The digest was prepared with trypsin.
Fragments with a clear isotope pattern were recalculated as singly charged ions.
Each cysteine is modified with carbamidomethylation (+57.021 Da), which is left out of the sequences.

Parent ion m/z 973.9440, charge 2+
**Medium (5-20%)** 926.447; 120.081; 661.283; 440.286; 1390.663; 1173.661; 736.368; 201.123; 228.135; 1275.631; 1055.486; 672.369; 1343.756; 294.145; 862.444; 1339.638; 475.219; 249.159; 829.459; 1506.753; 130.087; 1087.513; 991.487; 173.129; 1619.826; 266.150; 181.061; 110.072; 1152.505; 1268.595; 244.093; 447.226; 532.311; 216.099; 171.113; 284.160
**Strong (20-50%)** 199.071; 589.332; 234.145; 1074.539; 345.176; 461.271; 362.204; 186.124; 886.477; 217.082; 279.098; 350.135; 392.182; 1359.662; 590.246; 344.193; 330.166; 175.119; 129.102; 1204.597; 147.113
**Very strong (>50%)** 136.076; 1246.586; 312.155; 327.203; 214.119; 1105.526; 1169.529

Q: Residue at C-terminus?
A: The residue is lysine (K).

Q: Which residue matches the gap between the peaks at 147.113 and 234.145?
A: gap=87.032; residue=serine (S); residue mass=87.032

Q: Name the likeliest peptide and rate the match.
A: ESLYDAVNEW[Trp->Kynurenin]M[Oxidation]GAVQSK [0.90]

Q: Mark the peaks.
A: y1-H2O at 129.102 | y1-NH3 at 130.087 | imm(Y) at 136.076 | y1 at 147.113 | int AV at 171.113 | int SL-CO at 173.129 | int VN-CO at 186.124 | b2-H2O at 199.071 | int SL at 201.123 | int VN at 214.119 | int QS at 216.099 | b2 at 217.082 | int VQ at 228.135 | y2 at 234.145 | int NE at 244.093 | int YD at 279.098 | b3-H2O at 312.155 | b3 at 330.166 | y3-H2O at 344.193 | y3-NH3 at 345.176 | int YDA at 350.135 | y3 at 362.204 | int LYD at 392.182 | y4 at 461.271 | b4-H2O at 475.219 | y5 at 532.311 | y6 at 589.332 | b5-H2O at 590.246 | b6-H2O at 661.283 | y7-CH4SO at 672.369 | y7 at 736.368 | y8-CH4SO at 862.444 | y8 at 926.447 | y9-CH4SO at 991.487 | y9 at 1055.486 | y10-CH4SO at 1105.526 | y10-NH3 at 1152.505 | y10 at 1169.529 | y11-CH4SO at 1204.597 | y11 at 1268.595 | y12-CH4SO at 1275.631 | y12 at 1339.638 | y13-CH4SO at 1390.663

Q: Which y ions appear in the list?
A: y1, y2, y3, y4, y5, y6, y7, y8, y9, y10, y11 and y12.

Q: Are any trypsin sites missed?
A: Zero.

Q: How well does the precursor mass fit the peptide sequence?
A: Against the calculated m/z of 973.9437, the error is +0.4 ppm.

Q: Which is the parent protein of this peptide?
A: Prostaglandin E synthase 2 (LOC118263298, A0A9R0EG13, Spodoptera frugiperda), residues 310 to 326; number of other genes with the same peptide: 1.